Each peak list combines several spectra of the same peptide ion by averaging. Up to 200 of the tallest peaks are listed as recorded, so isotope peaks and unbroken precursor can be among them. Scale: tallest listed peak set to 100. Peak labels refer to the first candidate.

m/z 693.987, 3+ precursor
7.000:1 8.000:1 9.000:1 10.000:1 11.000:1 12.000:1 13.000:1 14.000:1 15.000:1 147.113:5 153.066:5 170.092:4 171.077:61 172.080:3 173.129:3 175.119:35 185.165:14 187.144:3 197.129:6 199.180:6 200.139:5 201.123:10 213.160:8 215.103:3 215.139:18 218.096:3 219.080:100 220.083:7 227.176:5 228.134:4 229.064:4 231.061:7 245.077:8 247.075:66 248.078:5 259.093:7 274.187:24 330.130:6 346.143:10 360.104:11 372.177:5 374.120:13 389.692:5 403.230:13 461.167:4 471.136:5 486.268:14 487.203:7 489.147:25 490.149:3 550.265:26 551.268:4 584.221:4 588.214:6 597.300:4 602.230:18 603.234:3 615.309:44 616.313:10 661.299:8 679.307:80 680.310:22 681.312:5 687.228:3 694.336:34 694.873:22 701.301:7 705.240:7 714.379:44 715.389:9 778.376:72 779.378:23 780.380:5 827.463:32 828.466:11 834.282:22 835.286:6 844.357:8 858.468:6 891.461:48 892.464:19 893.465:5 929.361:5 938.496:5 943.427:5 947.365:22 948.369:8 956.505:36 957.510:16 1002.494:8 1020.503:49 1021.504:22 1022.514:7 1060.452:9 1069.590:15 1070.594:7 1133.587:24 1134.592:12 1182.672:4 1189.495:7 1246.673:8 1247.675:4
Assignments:
- y1, 175.119
- y2, 274.187
- y3, 403.230
- y4, 550.265
- y5, 679.307
- y6, 778.376
- y6(2+), 389.692
- y7, 891.461
- y8, 1020.503
- y9, 1133.587
- y10, 1246.673
- b2, 247.075
- b3, 346.143
- b4, 461.167
- b6, 705.240
- b7, 834.282
- b8, 947.365
- b9, 1060.452
- b10, 1189.495
- y4-CH4SO, 486.268
- y5-CH4SO, 615.309
- y5-H2O, 661.299
- y6-CH4SO, 714.379
- y7-CH4SO, 827.463
- y8-CH4SO, 956.505
- y8-H2O, 1002.494
- y9-CH4SO, 1069.590
- y10-CH4SO, 1182.672
- b2-H2O, 229.064
- b6-H2O, 687.228
- b8-H2O, 929.361
- a2, 219.080
- int(LV-CO), 185.165
- int(LL-CO), 199.180
- int(LV), 213.160
- int(VD), 215.103
- int(LL), 227.176
- int(DD), 231.061
- int(DE), 245.077
- int(EE), 259.093
- int(VDD), 330.130
- int(DDE), 360.104
- int(EEL), 372.177
- int(DEE), 374.120
- int(DEEL), 487.203
- int(DDEE), 489.147
- a2 isotope, 220.083
- b2 isotope, 248.078
- int(DDEE) isotope, 490.149
- y4 isotope, 551.268
- y5-CH4SO isotope, 616.313
- y5 isotope, 680.310
- y5 2nd isotope, 681.312
- y6-CH4SO isotope, 715.389
- y6 isotope, 779.378
- y6 2nd isotope, 780.380
- y7-CH4SO isotope, 828.466
- b7 isotope, 835.286
- y7 isotope, 892.464
- y7 2nd isotope, 893.465
- b8 isotope, 948.369
- y8-CH4SO isotope, 957.510
- y8 isotope, 1021.504
- y8 2nd isotope, 1022.514
- y9-CH4SO isotope, 1070.594
- y9 isotope, 1134.592
- y10 isotope, 1247.675
Hits:
  DMVDDEELLELVEM(ox)EVR: firm, 99%
Chemical formula: C86H142N20O35S2
Monoisotopic mass: 2078.9388 Da
Matched intensity: 82%

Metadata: The sample under study is from Escherichia coli. MS/MS fragmentation: HCD.